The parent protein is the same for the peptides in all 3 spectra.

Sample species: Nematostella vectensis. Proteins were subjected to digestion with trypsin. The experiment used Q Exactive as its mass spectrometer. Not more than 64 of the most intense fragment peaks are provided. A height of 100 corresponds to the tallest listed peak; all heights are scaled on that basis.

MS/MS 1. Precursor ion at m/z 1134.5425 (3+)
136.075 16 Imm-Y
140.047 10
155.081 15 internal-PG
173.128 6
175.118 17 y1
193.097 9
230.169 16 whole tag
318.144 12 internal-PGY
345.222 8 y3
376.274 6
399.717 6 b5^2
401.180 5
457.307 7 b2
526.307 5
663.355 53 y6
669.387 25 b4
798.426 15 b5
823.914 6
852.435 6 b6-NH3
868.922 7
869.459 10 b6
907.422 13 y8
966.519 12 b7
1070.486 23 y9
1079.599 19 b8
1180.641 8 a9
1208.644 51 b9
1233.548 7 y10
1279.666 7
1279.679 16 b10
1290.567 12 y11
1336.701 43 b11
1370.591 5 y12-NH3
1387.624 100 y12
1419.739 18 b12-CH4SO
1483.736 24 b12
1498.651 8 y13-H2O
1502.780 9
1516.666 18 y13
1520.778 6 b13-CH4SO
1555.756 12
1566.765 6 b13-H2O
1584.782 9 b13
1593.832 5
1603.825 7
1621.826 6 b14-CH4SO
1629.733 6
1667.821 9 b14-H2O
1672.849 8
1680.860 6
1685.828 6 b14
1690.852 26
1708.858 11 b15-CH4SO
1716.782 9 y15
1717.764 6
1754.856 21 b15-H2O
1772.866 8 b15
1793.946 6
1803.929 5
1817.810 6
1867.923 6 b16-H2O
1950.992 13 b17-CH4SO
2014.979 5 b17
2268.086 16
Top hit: (+229.16)-ARPDEAPLEAGM(+15.99)TTSIEPGYYEDGNFGIR
Estimated probability: 0.99
Lower-ranked matches: n/a

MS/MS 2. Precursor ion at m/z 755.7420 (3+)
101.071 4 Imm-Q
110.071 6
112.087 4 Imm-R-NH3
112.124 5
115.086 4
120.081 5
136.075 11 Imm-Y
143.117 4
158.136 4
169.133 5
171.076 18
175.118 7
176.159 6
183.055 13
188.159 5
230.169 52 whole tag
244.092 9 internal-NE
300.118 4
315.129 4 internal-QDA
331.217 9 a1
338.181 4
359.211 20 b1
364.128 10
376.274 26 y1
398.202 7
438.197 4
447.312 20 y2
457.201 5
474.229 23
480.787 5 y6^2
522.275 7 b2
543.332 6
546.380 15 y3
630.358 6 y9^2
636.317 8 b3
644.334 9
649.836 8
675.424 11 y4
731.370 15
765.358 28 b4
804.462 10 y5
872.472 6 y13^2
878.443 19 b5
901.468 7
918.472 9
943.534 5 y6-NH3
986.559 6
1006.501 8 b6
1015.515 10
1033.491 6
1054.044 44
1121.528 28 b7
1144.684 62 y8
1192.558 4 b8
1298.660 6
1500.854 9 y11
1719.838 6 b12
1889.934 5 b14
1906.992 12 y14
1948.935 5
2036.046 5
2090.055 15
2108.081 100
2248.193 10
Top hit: (+229.16)-EYNEIQDALREEVAK(+229.16)
Estimated probability: 0.99
Lower-ranked matches: n/a

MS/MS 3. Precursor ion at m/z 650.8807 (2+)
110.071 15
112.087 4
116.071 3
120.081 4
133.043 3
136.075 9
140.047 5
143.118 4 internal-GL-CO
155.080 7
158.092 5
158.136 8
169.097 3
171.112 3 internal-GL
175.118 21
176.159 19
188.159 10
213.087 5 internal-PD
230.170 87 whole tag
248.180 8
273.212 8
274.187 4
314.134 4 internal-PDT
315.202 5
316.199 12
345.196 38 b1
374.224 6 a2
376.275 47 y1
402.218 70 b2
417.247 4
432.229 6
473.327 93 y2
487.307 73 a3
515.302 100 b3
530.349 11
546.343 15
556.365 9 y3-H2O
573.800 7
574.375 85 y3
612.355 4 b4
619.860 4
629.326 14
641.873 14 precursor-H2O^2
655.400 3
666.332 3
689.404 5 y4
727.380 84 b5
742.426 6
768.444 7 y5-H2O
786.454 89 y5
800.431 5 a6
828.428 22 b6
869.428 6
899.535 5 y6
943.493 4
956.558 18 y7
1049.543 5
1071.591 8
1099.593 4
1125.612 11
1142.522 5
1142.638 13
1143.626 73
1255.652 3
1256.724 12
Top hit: (+229.16)-DGLPDTPK(+229.16)
Estimated probability: 0.99
Lower-ranked matches: n/a

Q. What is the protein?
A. Xaa-Pro aminopeptidase 1 (NEMVEDRAFT_v1g173120, A7SQ75).

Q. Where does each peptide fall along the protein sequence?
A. DGLPDTPK (94-101), EYNEIQDALREEVAK (267-281), ARPDEAPLEAGMTTSIEPGYYEDGNFGIR (534-562).

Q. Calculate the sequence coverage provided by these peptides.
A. The protein has 656 residues and they cover 52 of them (8%).